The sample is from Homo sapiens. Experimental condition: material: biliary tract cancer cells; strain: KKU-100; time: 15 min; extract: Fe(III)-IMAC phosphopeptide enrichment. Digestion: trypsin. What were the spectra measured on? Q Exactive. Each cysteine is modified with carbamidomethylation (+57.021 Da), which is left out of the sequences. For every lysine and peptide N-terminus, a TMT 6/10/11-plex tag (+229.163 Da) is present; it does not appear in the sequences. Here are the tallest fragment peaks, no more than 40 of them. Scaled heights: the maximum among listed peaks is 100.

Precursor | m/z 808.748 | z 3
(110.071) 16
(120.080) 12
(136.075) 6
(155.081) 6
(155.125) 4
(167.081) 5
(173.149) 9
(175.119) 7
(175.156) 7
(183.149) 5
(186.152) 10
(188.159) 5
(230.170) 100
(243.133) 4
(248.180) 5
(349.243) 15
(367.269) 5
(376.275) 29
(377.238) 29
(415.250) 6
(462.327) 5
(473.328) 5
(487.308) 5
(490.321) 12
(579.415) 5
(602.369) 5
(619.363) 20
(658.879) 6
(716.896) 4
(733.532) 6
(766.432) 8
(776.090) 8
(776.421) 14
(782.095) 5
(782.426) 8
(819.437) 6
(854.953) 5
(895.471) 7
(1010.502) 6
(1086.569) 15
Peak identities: 376.275 y1, 733.532 y2, 367.269 y2^2+, 377.238 b1, 490.321 b2, 619.363 b3, 766.432 b4, 895.471 b5, 1010.502 b6, 487.308 y4-NH3^2+, 658.879 y7-H3PO4^2+, 349.243 a1, 462.327 a2, 776.090 precursor-H3PO4^3+, 120.080 F immonium, 230.170 whole tag, 776.421 precursor-H3PO4^3+ M+1
Best match: FIEFEDS(ph)QEQEKK (99%)
Share of listed intensity explained: 65%
Bond coverage: 8 of 12
Source protein: C-Jun-amino-terminal kinase-interacting protein 4 (SPAG9, O60271)
Position in protein: 103-115
Protein's organism: Homo sapiens
Precursor neutral mass: 2423.222 Da